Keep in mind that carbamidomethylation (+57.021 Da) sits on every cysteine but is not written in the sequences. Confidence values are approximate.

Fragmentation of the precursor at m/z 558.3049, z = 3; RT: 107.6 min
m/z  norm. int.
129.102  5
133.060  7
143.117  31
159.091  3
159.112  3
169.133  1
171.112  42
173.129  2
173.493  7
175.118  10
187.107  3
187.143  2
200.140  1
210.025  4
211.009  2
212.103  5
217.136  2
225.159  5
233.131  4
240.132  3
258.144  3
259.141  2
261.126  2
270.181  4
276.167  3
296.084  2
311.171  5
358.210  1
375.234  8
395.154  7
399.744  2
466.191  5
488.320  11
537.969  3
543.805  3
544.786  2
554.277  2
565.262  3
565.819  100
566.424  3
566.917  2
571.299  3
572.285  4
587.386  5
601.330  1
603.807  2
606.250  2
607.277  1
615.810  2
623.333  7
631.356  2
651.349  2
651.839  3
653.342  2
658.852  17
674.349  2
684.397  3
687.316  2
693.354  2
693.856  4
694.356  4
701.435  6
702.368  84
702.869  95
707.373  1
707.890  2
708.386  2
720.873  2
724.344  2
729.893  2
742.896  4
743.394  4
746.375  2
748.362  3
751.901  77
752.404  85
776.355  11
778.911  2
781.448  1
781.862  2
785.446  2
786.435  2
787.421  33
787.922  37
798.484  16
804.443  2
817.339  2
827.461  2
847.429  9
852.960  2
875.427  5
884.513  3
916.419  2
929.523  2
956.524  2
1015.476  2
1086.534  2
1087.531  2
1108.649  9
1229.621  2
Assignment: VAVSADPNVPNVIVTR with a sodium ion in place of a proton (+21.982 Da) (unlocalised)
Confidence: 90%
Other contenders: none found
Protein: Rho GDP-dissociation inhibitor 1 (Arhgdia, Q99PT1)
Species: Mus musculus
Observed mass: 1671.893 Da
Peak identities: {"a2": 143.12, "int. VS-CO": 159.11, "b2": 171.11, "y1": 175.12, "int. VS": 187.11, "int. PN": 212.10, "int. AVS": 258.14, "y2-NH3": 259.14, "b3": 270.18, "y2": 276.17, "int. SAD(na)": 296.08, "int. PNV": 311.17, "y3-NH3": 358.21, "y3": 375.23, "int. VSAD(na)": 395.15, "y7++": 399.74, "y4": 488.32, "b6": 565.26, "y5": 587.39, "y11++": 623.33, "y12++": 658.85, "y6-NH3": 684.40, "y13-H2O++": 693.35, "y13-NH3++": 693.86, "y13-NH3++ iso1": 694.36, "y6": 701.44, "y13++": 702.37, "y13++ iso1": 702.87, "y14-H2O++": 742.90, "y14-NH3++": 743.39, "a8": 748.36, "y14++": 751.90, "y14++ iso1": 752.40, "b8": 776.36, "y15-NH3++": 778.91, "y7-NH3": 781.45, "y15++": 787.42, "y15++ iso1": 787.92, "y7": 798.48, "a9": 847.43, "b9": 875.43, "b11": 1086.53, "b11 iso1": 1087.53, "y10": 1108.65}

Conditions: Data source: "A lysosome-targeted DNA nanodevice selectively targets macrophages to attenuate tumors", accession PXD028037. The analysed material came from Mus musculus. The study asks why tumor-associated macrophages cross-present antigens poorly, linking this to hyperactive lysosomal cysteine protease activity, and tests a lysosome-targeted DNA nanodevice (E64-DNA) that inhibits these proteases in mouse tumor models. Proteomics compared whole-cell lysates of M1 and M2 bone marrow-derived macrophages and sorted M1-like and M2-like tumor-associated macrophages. Cells lysed in 4% sodium deoxycholate, reduced with DTT, alkylated with iodoacetamide, trypsin digested overnight, SDC removed by TFA precipitation, desalted on Oasis HLB µElution plate; LC-MS/MS on Orbitrap Fusion Lumos. Cleaved with trypsin. The fragmentation method was HCD, and the measurements were made on Orbitrap Fusion Lumos.